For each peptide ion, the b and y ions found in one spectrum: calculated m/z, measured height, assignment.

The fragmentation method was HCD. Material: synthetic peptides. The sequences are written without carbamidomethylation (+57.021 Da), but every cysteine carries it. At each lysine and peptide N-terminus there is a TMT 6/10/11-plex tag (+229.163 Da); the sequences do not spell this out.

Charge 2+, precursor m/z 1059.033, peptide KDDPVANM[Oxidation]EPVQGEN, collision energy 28
817.482, 1.000 <b3>
899.974, 0.750 <b12^2>
643.305, 0.650 <y6>
993.006, 0.590 <b14^2>
835.945, 0.520 <b11^2>
737.884, 0.420 <b9^2>
702.455, 0.270 <b2>
1474.761, 0.250 <b9>
1013.603, 0.240 <b5>
1300.584, 0.240 <y12>
447.183, 0.210 <y4>
1084.640, 0.190 <b6>
928.485, 0.170 <b13^2>
786.411, 0.110 <b10^2>
1198.683, 0.100 <b7>
772.347, 0.090 <y7>
1104.463, 0.070 <y10>
673.363, 0.060 <b8^2>
1345.719, 0.060 <b8>
587.428, 0.050 <b1>
1033.426, 0.050 <y9>
1670.882, 0.040 <b11>
1415.611, 0.030 <y13>
133.061, 0.020 <y1>
599.845, 0.020 <b7^2>
919.383, 0.020 <y8>
546.252, 0.010 <y5>

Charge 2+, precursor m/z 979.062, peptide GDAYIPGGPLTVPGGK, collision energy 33
587.371, 1.000 <y4>
749.403, 0.770 <b5>
636.319, 0.640 <b4>
1208.720, 0.430 <y11>
402.219, 0.150 <b2>
473.256, 0.120 <b3>
686.440, 0.110 <y5>
960.499, 0.070 <b8>
787.488, 0.060 <y6>
1370.752, 0.060 <b12>
997.624, 0.050 <y8>
1271.683, 0.050 <b11>
604.864, 0.040 <y11^2>
376.276, 0.030 <y1>
433.297, 0.030 <y2>
903.477, 0.030 <b7>
1054.646, 0.030 <y9>
1321.804, 0.030 <y12>
490.319, 0.020 <y3>
846.456, 0.020 <b6>
1111.667, 0.020 <y10>
1170.636, 0.020 <b10>
287.192, 0.010 <b1>
661.406, 0.010 <y12^2>

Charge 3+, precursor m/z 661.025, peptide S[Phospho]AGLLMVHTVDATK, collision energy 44
376.276, 1.000 <y1>
548.361, 0.910 <y3>
751.395, 0.810 <b5>
638.311, 0.800 <b4>
663.387, 0.570 <y4>
477.323, 0.410 <y2>
762.456, 0.360 <y5>
863.504, 0.350 <y6>
610.309, 0.340 <b9^2>
882.436, 0.290 <b6>
397.169, 0.190 <b1>
525.227, 0.190 <b3>
981.504, 0.120 <b7>
468.206, 0.050 <b2>
1000.562, 0.040 <y7>

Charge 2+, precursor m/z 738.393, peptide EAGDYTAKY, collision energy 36
602.298, 1.000 <b4>
359.213, 0.450 <b1>
874.487, 0.370 <y5>
866.409, 0.320 <b6>
539.339, 0.300 <y2>
610.376, 0.280 <y3>
937.446, 0.260 <b7>
1117.573, 0.250 <y8>
430.250, 0.240 <b2>
765.362, 0.220 <b5>
711.424, 0.210 <y4>
647.856, 0.170 <b8^2>
1046.536, 0.140 <y7>
182.081, 0.090 <y1>
487.271, 0.090 <b3>
989.514, 0.070 <y6>

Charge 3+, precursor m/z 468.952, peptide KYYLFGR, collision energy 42
457.281, 1.000 <b3^2>
175.119, 0.690 <y1>
375.749, 0.630 <b2^2>
294.218, 0.270 <b1^2>
379.209, 0.250 <y3>
513.823, 0.250 <b4^2>
818.420, 0.250 <y6>
492.293, 0.230 <y4>
655.356, 0.210 <y5>
232.140, 0.190 <y2>
750.491, 0.160 <b2>
587.357, 0.090 <b5^2>
615.868, 0.070 <b6^2>

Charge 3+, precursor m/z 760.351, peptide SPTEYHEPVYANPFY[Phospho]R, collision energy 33
537.259, 1.000 <b7^2>
807.409, 0.800 <b5>
1206.534, 0.760 <y9>
472.737, 0.750 <b6^2>
644.345, 0.390 <b4>
662.270, 0.290 <y4>
1010.413, 0.290 <y7>
585.785, 0.250 <b8^2>
635.319, 0.210 <b9^2>
1073.510, 0.200 <b7>
847.350, 0.180 <y6>
776.313, 0.170 <y5>
603.771, 0.130 <y9^2>
944.468, 0.130 <b6>
175.119, 0.080 <y1>
1109.482, 0.080 <y8>
716.851, 0.070 <b10^2>
752.370, 0.070 <b11^2>
809.391, 0.070 <b12^2>
317.202, 0.060 <b1>
1335.577, 0.030 <y10>
418.149, 0.020 <y2>
515.303, 0.020 <b3>
736.822, 0.020 <y11^2>
981.925, 0.020 <y15^2>

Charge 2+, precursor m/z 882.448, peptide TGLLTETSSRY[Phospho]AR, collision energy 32
501.323, 1.000 <b3>
175.119, 0.940 <y1>
614.407, 0.790 <b4>
844.498, 0.710 <b6>
331.218, 0.570 <b1>
795.392, 0.460 <b12^2>
388.239, 0.450 <b2>
920.399, 0.440 <y7>
715.455, 0.320 <b5>
1150.489, 0.320 <y9>
717.343, 0.280 <y12^2>
1263.573, 0.270 <y10>
1589.777, 0.250 <b12>
1433.678, 0.230 <y12>
489.186, 0.210 <y3>
732.319, 0.150 <y5>
1049.441, 0.150 <y8>
246.156, 0.110 <y2>
945.545, 0.100 <b7>
632.290, 0.070 <y10^2>

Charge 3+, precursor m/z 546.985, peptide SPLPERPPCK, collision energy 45
527.339, 1.000 <b3>
730.412, 0.990 <y4>
633.359, 0.900 <y3>
317.202, 0.760 <b1>
376.276, 0.560 <y1>
536.306, 0.440 <y2>
661.876, 0.300 <y9^2>
365.710, 0.290 <y4^2>
1112.608, 0.240 <y7>
556.808, 0.200 <y7^2>
753.434, 0.180 <b5>
443.760, 0.140 <y5^2>
455.271, 0.100 <b6^2>
414.255, 0.070 <b2>
613.350, 0.060 <y8^2>
886.513, 0.030 <y5>
909.536, 0.030 <b6>
1015.556, 0.030 <y6>
1225.693, 0.030 <y8>
508.281, 0.020 <y6^2>

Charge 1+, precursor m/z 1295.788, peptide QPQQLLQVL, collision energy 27
1164.694, 1.000 <b8>
1065.625, 0.840 <b7>
937.567, 0.710 <b6>
824.483, 0.620 <b5>
938.567, 0.570 <y8>
358.229, 0.470 <b1>
711.399, 0.310 <b4>
583.340, 0.140 <b3>
455.282, 0.030 <b2>
713.456, 0.020 <y6>

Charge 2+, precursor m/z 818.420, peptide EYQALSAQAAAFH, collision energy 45
156.077, 1.000 <y1>
650.335, 0.550 <b3>
721.372, 0.540 <b4>
359.213, 0.320 <b1>
522.276, 0.220 <b2>
834.456, 0.180 <b5>
921.488, 0.130 <b6>
303.145, 0.120 <y2>
992.525, 0.040 <b7>
374.182, 0.020 <y3>
1120.584, 0.020 <b8>
445.219, 0.010 <y4>

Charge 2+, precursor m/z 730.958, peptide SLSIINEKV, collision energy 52
517.318, 1.000 <b3>
317.202, 0.970 <b1>
430.286, 0.600 <b2>
630.402, 0.170 <b4>
475.344, 0.100 <y2>
516.319, 0.050 <y7^2>
743.486, 0.050 <b5>
604.387, 0.030 <y3>
718.430, 0.030 <y4>
831.514, 0.020 <y5>
857.529, 0.020 <b6>

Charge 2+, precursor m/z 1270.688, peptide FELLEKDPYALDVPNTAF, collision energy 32
947.024, 1.000 <b12^2>
996.558, 0.610 <b13^2>
549.267, 0.290 <y5>
1333.777, 0.200 <b7>
832.969, 0.140 <b10^2>
889.511, 0.090 <b11^2>
1992.109, 0.090 <b13>
1893.041, 0.080 <b12>
1102.106, 0.060 <b15^2>
1188.149, 0.050 <b17^2>
506.281, 0.040 <b2>
648.335, 0.040 <y6>
732.449, 0.040 <b4>
797.450, 0.040 <b9^2>
861.492, 0.040 <b5>
1152.630, 0.040 <b16^2>
1207.599, 0.030 <y11>
1218.750, 0.030 <b6>
1664.930, 0.030 <b10>
338.171, 0.020 <y3>

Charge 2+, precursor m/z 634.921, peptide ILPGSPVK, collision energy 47
343.254, 1.000 <b1>
376.276, 0.490 <y1>
572.397, 0.360 <y3>
456.338, 0.310 <b2>
813.503, 0.210 <y6>
659.429, 0.080 <y4>
716.450, 0.080 <y5>
475.344, 0.070 <y2>
610.413, 0.040 <b4>
697.445, 0.030 <b5>
926.587, 0.030 <y7>